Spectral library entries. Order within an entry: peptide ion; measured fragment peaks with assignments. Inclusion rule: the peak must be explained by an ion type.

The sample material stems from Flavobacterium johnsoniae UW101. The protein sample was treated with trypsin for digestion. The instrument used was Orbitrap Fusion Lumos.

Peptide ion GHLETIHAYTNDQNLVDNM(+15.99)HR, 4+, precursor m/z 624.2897
167.092 = 21 a2+
175.118 = 26 y1+
195.087 = 94 b2+
200.138 = 8 internal NL-CO
228.133 = 7 internal NL
287.130 = 6 y4++
308.170 = 28 b3+
312.177 = 15 y2+
331.123 = 8 internal TND
344.643 = 8 y5++
394.177 = 11 y6++
394.704 = 34 b7++
430.222 = 28 b8++
437.211 = 13 b4+
459.211 = 8 y3+
509.255 = 39 y4-CH4SO+
511.754 = 23 b9++
520.248 = 11 b5-H2O+
538.257 = 12 b5+
553.272 = 13 b10-H2O++
562.277 = 16 b10++
573.253 = 30 y4+
610.291 = 8 b11-H2O++
619.298 = 22 b11++
633.331 = 21 b6-H2O+
651.342 = 24 b6+
667.806 = 9 b12-H2O++
668.301 = 12 b12-NH3++
671.256 = 6 y5-NH3+
676.811 = 47 b12++
688.278 = 100 y5+
723.347 = 83 y6-CH4SO+
732.331 = 7 b13-NH3++
740.840 = 29 b13++
787.346 = 89 y6+
797.861 = 18 b14++
798.358 = 20 b14++ M+1
836.430 = 22 y7-CH4SO+
859.436 = 17 b8+
900.428 = 21 y7+
950.472 = 16 y8-CH4SO+
1014.469 = 12 y8+
1022.501 = 22 b9+
1352.605 = 9 b12+
Match confidence: 0.99